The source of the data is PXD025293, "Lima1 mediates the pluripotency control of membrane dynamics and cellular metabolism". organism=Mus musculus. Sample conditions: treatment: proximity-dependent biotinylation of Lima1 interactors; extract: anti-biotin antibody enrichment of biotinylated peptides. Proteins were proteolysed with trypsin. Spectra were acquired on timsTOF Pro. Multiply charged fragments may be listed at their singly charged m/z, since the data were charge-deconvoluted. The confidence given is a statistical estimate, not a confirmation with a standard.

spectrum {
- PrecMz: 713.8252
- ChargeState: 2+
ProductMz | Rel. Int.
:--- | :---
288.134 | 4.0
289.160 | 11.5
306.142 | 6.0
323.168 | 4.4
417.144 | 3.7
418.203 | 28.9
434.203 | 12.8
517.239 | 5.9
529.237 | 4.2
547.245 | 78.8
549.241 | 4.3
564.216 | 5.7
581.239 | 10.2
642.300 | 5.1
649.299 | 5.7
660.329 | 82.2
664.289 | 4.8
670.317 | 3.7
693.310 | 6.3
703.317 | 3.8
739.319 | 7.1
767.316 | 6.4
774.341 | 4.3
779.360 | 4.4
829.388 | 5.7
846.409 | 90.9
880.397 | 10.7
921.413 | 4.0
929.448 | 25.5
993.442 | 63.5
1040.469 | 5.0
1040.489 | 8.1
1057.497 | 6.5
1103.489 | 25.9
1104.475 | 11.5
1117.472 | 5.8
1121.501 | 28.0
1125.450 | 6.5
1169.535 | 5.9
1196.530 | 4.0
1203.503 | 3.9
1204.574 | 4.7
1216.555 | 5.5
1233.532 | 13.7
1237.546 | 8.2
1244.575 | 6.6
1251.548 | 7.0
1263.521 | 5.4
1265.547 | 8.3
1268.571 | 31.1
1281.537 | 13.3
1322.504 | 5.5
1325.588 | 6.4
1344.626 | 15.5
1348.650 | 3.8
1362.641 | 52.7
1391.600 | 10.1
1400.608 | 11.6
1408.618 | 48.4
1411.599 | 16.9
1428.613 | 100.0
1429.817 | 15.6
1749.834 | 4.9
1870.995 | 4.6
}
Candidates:
1. TGFQM(+15.99)WLEENR - high, 99%
Modified residues: oxidation on M5 | Intensity explained: 57% | Bond coverage: 9 of 10 | Protein match: WD repeat and HMG-box DNA-binding protein 1 (Wdhd1, P59328) | Protein positions: 1009-1019 | Organism: Mus musculus | Measured neutral mass: 1425.636 Da
Ion assignments: {"288.134": "b3-H2O", "289.160": "y2", "306.142": "b3", "418.203": "y3", "434.203": "b4", "517.239": "b5-CH4SO", "529.237": "y4-H2O", "547.245": "y4", "564.216": "b5-NH3", "581.239": "b5", "660.329": "y5", "703.317": "b6-CH4SO", "739.319": "a6", "767.316": "b6", "829.388": "y6-NH3", "846.409": "y6", "880.397": "b7", "929.448": "y7-CH4SO", "993.442": "y7", "1057.497": "y8-CH4SO", "1103.489": "y8-H2O", "1104.475": "y8-NH3", "1121.501": "y8", "1204.574": "y9-CH4SO", "1251.548": "y9-NH3", "1268.571": "y9", "1325.588": "y10"}